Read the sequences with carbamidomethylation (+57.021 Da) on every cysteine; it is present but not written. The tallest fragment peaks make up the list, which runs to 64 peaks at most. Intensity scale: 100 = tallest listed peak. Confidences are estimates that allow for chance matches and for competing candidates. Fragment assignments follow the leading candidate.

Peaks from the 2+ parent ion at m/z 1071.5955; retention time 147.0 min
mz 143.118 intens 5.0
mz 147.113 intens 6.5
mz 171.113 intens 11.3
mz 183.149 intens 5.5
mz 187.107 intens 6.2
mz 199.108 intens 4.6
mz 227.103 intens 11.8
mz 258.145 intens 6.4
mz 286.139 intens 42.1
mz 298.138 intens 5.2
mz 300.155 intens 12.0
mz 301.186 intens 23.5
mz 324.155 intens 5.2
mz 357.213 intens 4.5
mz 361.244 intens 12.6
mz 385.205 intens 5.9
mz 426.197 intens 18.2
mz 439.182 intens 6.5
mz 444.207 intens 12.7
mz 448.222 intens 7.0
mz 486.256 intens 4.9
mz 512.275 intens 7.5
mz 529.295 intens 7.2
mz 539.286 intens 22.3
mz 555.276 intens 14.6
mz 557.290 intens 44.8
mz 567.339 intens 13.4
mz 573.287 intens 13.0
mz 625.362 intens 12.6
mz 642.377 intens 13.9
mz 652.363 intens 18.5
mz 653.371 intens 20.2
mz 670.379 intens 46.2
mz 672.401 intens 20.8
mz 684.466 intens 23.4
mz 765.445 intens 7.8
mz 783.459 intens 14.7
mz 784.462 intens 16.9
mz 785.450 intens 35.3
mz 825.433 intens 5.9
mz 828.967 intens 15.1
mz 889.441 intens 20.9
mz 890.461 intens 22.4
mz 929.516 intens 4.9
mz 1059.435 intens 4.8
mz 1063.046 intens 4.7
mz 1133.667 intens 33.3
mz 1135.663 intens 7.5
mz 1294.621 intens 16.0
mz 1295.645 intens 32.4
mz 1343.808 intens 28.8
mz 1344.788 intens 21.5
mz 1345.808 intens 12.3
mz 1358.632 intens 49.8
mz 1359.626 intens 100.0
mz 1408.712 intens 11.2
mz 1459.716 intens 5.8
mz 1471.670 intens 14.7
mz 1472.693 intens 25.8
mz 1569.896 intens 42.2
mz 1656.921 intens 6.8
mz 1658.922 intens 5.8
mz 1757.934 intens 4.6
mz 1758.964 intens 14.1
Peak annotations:
- 143.118: a2
- 147.113: y1
- 171.113: b2
- 258.145: a3
- 286.139: b3
- 324.155: internal-PEP
- 357.213: a4
- 361.244: y3
- 385.205: b4
- 486.256: b5
- 555.276: b6-H2O
- 567.339: y10++
- 573.287: b6
- 672.401: y12++
- 684.466: y6
- 785.450: y14++
- 828.967: y15++
- 1133.667: y10
- 1343.808: y12
- 1569.896: y14
- 1656.921: y15
Top hit: GLDVTSPEPLPTNHPLLTLK (99%)
Modified residues: none
Bonds covered: 10 of 19
From protein: Glyoxylate reductase/hydroxypyruvate reductase (GRHPR, Q9UBQ7)
Residues: 267-286
Observed mass: 2141.176 Da
Residues whose order the peaks leave open: G1-L2, P7-E8, P9-L10, P11-H14, P15-L17, T18-L19

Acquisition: Species: Homo sapiens. Sample conditions: method: Q Exactive, LC-MS/MS. Peptide fragmentation: HCD.